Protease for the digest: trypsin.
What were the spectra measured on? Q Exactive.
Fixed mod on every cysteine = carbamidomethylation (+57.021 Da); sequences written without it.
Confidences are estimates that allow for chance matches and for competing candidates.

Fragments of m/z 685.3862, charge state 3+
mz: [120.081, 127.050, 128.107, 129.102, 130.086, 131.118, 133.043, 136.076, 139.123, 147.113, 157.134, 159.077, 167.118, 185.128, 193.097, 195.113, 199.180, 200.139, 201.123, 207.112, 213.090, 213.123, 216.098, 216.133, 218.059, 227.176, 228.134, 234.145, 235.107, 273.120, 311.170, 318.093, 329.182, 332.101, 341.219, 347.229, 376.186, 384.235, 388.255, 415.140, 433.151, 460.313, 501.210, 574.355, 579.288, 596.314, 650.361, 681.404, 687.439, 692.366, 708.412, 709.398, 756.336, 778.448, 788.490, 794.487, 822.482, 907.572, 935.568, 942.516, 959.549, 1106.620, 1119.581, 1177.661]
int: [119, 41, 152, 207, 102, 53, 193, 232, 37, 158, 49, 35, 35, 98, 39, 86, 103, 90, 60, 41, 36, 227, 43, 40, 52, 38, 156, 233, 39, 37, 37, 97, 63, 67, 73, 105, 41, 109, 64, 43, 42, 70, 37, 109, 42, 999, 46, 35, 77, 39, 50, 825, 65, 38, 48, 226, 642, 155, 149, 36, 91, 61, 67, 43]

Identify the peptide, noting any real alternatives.
1. NIRPDIIICGNTLNLLSK [99%]

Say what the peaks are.
- 129.102: y1-H2O
- 130.086: y1-NH3
- 133.043: imm(C(cam))
- 147.113: y1
- 199.180: int II-CO
- 200.139: a2
- 201.123: int LS
- 216.098: int NT
- 216.133: y2-H2O
- 218.059: int CG
- 227.176: int II
- 228.134: b2
- 234.145: y2
- 273.120: int GNT
- 311.170: int NTL-H2O
- 329.182: int NTL
- 332.101: int CGN
- 341.219: int LNL
- 347.229: y3
- 384.235: b3
- 433.151: int CGNT
- 460.313: y4
- 574.355: y5
- 579.288: b5-NH3
- 596.314: b5
- 681.404: a6
- 687.439: y6
- 692.366: b6-NH3
- 709.398: b6
- 788.490: y7
- 794.487: a7
- 822.482: b7
- 907.572: a8
- 935.568: b8
- 942.516: y9-NH3
- 959.549: y9
- 1119.581: y10

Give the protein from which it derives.
Uracil-DNA glycosylase-like domain-containing protein (TDE_1957, Q73LA8), residues 139 to 156.

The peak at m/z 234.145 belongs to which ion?
The peak at m/z 234.145 comes from y2, that is, the last 2 residues (SK), charge 1+.

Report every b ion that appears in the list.
b2, b3, b5, b6, b7 and b8.

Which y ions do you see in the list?
y1, y2, y3, y4, y5, y6, y7, y9 and y10.